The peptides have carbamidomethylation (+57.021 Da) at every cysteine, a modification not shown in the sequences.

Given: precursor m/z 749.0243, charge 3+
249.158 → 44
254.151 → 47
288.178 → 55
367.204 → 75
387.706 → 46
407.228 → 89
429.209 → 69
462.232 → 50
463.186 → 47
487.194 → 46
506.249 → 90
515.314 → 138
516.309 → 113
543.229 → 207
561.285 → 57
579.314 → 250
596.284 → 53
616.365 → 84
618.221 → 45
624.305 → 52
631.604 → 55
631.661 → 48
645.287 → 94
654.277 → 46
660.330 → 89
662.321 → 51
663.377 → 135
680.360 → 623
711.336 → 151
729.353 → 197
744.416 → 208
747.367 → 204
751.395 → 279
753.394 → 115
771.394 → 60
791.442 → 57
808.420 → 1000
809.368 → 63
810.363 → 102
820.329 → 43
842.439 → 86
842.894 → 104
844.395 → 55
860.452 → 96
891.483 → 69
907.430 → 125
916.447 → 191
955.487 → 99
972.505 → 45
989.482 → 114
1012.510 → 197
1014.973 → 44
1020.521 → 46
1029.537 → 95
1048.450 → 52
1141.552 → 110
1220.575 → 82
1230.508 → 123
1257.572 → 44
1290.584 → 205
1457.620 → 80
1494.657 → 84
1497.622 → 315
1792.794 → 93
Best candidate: LSATSTWLEDEGFGATTAM[Oxidation]LK
Confidence: firm, 99%
Alternative assignments: none
Protein: Hypoxia up-regulated protein 1 (HYOU1, A0A3Q1MJM1)
Protein positions: 822-842
Measured neutral mass: 2244.051 Da
Stretches of unproven order: L1-T6, T17-A18, M19-K21
Fragment assignments:
ion	m/z
y3	407.228
y5	579.314
y6	680.360
y7	751.395
y8	808.420
y9	955.487
y10	1012.510
y11	1141.552
y15²⁺	842.894
b6	561.285
b7	747.367
b8	860.452
b9	989.482
b12	1290.584
b14	1494.657
y5-CH4SO	515.314
y6-CH4SO	616.365
y8-CH4SO	744.416
y9-CH4SO	891.483
b3-H2O	254.151
b7-H2O	729.353
b8-H2O	842.439
WLE internal	429.209

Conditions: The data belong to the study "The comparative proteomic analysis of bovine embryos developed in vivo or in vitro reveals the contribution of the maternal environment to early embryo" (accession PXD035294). Species: Bos taurus. Proteolytic enzyme: trypsin. MS/MS acquired on timsTOF.